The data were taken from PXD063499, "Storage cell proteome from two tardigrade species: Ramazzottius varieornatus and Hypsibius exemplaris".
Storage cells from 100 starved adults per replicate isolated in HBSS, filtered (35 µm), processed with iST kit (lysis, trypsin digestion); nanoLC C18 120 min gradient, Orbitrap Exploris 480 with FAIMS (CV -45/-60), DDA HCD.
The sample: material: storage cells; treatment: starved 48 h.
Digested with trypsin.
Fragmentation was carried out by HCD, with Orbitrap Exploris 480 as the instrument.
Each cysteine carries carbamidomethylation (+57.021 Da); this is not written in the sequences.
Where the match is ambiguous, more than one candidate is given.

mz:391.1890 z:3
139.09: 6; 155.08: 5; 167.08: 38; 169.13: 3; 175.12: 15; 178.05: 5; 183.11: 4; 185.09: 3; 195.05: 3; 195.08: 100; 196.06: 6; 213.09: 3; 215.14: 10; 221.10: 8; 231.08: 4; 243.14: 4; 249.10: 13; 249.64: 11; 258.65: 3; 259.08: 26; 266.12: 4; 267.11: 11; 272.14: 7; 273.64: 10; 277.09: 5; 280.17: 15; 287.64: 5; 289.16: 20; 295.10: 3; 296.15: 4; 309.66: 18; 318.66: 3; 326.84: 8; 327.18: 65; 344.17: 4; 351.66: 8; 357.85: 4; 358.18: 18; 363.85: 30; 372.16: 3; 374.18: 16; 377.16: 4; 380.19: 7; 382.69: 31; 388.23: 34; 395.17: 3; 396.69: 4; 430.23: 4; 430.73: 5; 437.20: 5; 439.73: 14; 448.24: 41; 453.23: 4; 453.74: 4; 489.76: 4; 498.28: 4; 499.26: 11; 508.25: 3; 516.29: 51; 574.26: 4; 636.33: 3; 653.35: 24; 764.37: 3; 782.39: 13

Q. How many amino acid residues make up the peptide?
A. A total of 9 residues.

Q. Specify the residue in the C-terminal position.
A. R = arginine.

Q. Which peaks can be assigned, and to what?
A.
175.12  y1
289.16  y2
388.23  y3
516.29  y4
258.65  y4^2
653.35  y5
327.18  y5^2
782.39  y6
448.24  y7^2
277.09  b2
272.14  y2-NH3
498.28  y4-H2O
499.26  y4-NH3
318.66  y5-NH3^2
764.37  y6-H2O
382.69  y6-H2O^2
439.73  y7-NH3^2
213.09  b2-CH4SO
259.08  b2-H2O
372.16  b3-H2O
215.14  int. IE-CO
243.14  int. IE
249.10  int. EH-H2O
266.12  int. HQ
267.11  int. EH
377.16  int. EHQ-H2O
380.19  int. IEH
395.17  int. EHQ
508.25  int. IEHQ

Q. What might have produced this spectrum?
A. EM(+15.99)IEHQVNR, 0.99

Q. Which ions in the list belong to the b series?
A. b2.

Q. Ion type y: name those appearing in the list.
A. y1, y2, y3, y4, y5, y6 and y7.